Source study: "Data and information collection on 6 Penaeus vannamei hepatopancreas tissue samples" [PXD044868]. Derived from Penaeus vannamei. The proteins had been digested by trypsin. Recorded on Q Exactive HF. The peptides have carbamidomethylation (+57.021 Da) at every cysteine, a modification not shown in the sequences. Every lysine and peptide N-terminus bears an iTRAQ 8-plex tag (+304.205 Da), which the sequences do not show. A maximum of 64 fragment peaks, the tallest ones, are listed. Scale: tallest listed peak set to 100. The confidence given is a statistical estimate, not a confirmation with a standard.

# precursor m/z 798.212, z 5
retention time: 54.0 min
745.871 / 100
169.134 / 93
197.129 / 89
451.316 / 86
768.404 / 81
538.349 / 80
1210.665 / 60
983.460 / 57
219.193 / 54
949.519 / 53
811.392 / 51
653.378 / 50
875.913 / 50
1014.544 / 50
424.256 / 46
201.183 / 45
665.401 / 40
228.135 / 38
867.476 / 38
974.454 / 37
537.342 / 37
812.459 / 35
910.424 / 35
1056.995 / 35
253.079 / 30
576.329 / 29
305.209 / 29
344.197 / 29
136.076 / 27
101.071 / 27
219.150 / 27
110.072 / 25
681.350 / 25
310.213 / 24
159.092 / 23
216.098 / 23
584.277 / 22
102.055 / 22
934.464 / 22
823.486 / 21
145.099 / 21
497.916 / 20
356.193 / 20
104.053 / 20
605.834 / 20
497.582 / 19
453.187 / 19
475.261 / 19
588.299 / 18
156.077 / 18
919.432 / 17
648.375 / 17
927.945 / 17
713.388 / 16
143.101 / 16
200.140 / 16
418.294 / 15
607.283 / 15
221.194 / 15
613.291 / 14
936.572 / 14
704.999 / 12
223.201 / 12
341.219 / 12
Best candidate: GVDHVHPEWEMESQFPVINLQPVFVDDSK [99%]
Modifications: only the fixed ones
Chemical formula: C167[13C]14H272N44[15N]2O53S
Intensity explained: 79%
Cleavages seen: 18 of 28
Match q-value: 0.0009
From protein: glutamyl aminopeptidase (C7M84_011596, A0A3R7NYB6)
Location: 170-198
Taxon: Penaeus vannamei
Neutral mass: 3986.024 Da
Order taken from the database: G1-D3, P7-W9, P16-Q21, P22-V23
Labelled peaks: 451.316 is y1; 538.349 is y2; 653.378 is y3; 768.404 is y4; 867.476 is y5; 1014.544 is y6; 1210.665 is y8; 605.834 is y8^2; 576.329 is b3; 713.388 is b4; 812.459 is b5; 949.519 is b6; 475.261 is b6^2; 681.350 is b9^2; 745.871 is b10^2; 497.582 is b10^3; 811.392 is b11^2; 875.913 is b12^2; 584.277 is b12^3; 919.432 is b13^2; 613.291 is b13^3; 983.460 is b14^2; 1056.995 is b15^2; 704.999 is b15^3; 910.424 is b13-18^2; 974.454 is b14-18^2; 169.134 is int(PV-28); 197.129 is int(PV); 200.140 is int(IN-28); 216.098 is int(SQ); 228.135 is int(IN); 310.213 is int(PVI); 341.219 is int(INL); 344.197 is int(FPV); 356.193 is int(NLQ); 424.256 is int(PVIN); 537.342 is int(PVINL); 665.401 is int(PVINLQ); 101.071 is immonium Q; 102.055 is immonium E; 104.053 is immonium M; 110.072 is immonium H; 159.092 is immonium W; 497.916 is b10^3 iso1